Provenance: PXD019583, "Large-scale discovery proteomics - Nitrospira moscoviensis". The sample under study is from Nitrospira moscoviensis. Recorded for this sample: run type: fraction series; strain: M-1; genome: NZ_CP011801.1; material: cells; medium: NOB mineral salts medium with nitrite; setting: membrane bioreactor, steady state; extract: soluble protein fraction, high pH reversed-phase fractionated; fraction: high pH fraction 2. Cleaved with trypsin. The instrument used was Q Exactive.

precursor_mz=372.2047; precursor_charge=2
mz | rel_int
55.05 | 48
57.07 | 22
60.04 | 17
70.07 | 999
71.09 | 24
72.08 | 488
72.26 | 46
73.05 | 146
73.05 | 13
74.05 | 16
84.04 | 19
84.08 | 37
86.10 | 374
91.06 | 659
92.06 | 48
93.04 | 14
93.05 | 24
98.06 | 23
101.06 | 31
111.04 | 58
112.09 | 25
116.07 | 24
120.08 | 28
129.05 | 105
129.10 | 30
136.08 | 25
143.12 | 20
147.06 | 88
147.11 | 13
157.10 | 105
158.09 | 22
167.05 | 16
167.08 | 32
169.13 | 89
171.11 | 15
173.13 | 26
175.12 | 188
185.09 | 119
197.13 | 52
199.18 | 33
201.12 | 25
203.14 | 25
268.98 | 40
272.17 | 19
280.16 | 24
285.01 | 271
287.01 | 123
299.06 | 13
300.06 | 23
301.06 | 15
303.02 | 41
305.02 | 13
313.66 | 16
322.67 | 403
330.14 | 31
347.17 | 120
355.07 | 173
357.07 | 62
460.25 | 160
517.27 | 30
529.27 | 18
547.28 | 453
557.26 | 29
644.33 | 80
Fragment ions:
y1+ 175.12
y3+ 347.17
y4+ 460.25
y5+ 547.28
y6+ 644.33
y6++ 322.67
b2+ 197.13
y1-NH3+ 158.09
y3-NH3+ 330.14
y5-H2O+ 529.27
y6-H2O++ 313.66
a2+ 169.13
int(LG-CO) 143.12
int(PS-CO) 157.10
int(PS-H2O) 167.08
int(LG) 171.11
int(SL-CO) 173.13
int(PS) 185.09
int(SL) 201.12
Imm-S 60.04
Imm-P 70.07
Imm-V 72.08
Imm-L/I 86.10
Imm-R-NH3 112.09
Call: VPSLGDR (confidence 99%)
Modifications: none
Monoisotopic mass: 742.3974 Da
Intensity explained: 61%
Cleavages seen: 5 of 6
Organism: Nitrospira moscoviensis